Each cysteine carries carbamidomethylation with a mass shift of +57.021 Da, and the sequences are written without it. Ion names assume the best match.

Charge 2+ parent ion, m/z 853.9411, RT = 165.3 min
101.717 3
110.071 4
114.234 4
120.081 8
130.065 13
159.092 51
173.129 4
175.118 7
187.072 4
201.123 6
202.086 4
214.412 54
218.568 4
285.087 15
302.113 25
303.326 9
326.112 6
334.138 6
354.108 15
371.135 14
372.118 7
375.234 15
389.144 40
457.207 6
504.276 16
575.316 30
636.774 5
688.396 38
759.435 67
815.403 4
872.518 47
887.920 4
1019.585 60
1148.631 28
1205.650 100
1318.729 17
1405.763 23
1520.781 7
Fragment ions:
- Imm-F, 120.081
- Imm-W, 159.092
- int SL-28, 173.129
- y1, 175.118
- int GE, 187.072
- int SL, 201.123
- b2, 302.113
- int GEF, 334.138
- b3-18, 371.135
- y3, 375.234
- b3, 389.144
- y4, 504.276
- y5, 575.316
- y6, 688.396
- y7, 759.435
- y8, 872.518
- y9, 1019.585
- y10, 1148.631
- y11, 1205.650
- y12, 1318.729
- y13, 1405.763
- y14, 1520.781
Best hit: WDSLGEFLALAESLR, near certain, 99%
Modifications: none; Chemical formula: C78H119N19O24; Share of listed intensity explained: 80%; Bonds covered: 13 of 14; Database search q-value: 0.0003; Observed mass: 1705.868 Da

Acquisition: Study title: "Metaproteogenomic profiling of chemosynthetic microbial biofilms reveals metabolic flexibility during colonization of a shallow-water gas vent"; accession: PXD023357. Digested with trypsin.